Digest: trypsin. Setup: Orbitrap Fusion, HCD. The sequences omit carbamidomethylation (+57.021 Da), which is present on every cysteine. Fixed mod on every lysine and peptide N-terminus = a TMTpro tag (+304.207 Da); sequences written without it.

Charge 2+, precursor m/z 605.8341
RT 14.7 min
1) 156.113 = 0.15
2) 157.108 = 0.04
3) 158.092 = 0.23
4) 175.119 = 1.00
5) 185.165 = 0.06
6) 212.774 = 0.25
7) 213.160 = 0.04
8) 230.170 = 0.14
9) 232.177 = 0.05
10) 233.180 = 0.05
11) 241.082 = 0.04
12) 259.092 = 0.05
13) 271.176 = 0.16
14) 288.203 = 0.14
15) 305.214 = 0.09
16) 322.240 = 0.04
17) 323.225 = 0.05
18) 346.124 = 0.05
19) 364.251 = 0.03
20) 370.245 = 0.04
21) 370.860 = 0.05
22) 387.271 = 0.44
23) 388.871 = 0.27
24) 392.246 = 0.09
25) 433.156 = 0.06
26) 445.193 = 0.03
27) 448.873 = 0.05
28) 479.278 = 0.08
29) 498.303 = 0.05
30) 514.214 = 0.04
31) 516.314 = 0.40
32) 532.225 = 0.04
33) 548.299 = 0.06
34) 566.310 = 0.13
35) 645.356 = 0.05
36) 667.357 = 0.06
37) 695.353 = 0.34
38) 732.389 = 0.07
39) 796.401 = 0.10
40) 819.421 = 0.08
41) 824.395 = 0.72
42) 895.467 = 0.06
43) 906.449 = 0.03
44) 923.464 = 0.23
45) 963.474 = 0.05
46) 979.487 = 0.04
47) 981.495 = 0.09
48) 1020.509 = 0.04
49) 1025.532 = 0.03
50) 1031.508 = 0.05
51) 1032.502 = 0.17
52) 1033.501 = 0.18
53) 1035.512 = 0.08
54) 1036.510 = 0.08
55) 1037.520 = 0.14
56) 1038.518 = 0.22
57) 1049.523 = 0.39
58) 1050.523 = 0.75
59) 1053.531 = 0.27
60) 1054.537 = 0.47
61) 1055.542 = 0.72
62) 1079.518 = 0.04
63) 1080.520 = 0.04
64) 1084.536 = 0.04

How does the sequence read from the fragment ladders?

Taking the precursor at m/z 605.8341 with its charge of 2+, we get a neutral mass of 1209.654 Da.

y series, reading in from the C-terminus, initial value water plus a proton (19.018):
y1 175.119: +156.101 = R
y2 288.203: +113.084 = L/I
y3 387.271: +99.068 = V
y4 516.314: +129.043 = E
y5 645.356: +129.042 = E
y6 732.389: +87.033 = S
y7 819.421: +87.032 = S
Spacing between the final y ion and MH+: 391.24 = S with the terminal +304.21

b ladder from the N-terminus, baseline proton = 1.007:
b1 392.246: +391.239 = S with the terminal +304.21
b2 479.278: +87.032 = S
b3 566.310: +87.032 = S
b4 695.353: +129.043 = E
b5 824.395: +129.042 = E
b6 923.464: +99.069 = V
Spacing between the final b ion and MH+ minus water: 269.19 = a gap that could be L/I + R

Match: SSSEEVLR, calculated mass 1209.653 Da. The ladders do not distinguish L from I.

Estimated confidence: high, 99%
Interpreted peaks: y1 at 175.119 | y2 at 288.203 | y3 at 387.271 | y4 at 516.314 | y5 at 645.356 | y6 at 732.389 | y7 at 819.421 | b1 at 392.246 | b2 at 479.278 | b3 at 566.310 | b4 at 695.353 | b5 at 824.395 | b6 at 923.464 | y1-H2O at 157.108 | y1-NH3 at 158.092 | y2-NH3 at 271.176 | y3-NH3 at 370.245 | y4-H2O at 498.303 | b3-H2O at 548.299 | a1 at 364.251 | a4 at 667.357 | a5 at 796.401 | a6 at 895.467 | internal VL-CO at 185.165 | internal VL at 213.160 | internal EE-H2O at 241.082 | internal EE at 259.092 | internal SEE at 346.124 | internal SSEE at 433.156 | internal SEEV at 445.193 | cleaved tag at 305.214